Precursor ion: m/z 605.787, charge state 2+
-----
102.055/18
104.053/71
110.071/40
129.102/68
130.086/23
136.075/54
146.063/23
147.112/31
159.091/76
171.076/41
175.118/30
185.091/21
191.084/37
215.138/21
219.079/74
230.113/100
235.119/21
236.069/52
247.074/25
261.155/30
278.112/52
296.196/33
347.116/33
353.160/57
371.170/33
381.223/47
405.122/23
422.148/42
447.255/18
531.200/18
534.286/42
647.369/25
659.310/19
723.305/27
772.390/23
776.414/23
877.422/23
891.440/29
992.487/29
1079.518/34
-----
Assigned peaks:
147.11  y1
261.16  y2
447.26  y4
534.29  y5
647.37  y6
776.41  y7
891.44  y8
992.49  y9
1079.52  y10
219.08  b2
129.10  y1-H2O
130.09  y1-NH3
191.08  a2
102.06  imm. E
104.05  imm. M
Peptide call: MSTDEISSVNK
Probability: 99%
Could also be: nothing close
Molecular formula: C48H83N13O21S
Calculated mass: 1209.5547 Da
Explained intensity: 37%
Cleavages seen: 9 of 10
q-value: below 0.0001
Precursor neutral mass: 1209.559 Da
Order not shown by the fragments: S8-V9

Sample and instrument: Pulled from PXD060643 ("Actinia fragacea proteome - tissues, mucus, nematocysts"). Organism(s): Actinia fragacea. Sample conditions: material: nematocysts; extract: SDT buffer protein extract, trypsin digest. Peptides were produced with trypsin as the protease. Instrument = Q Exactive HF.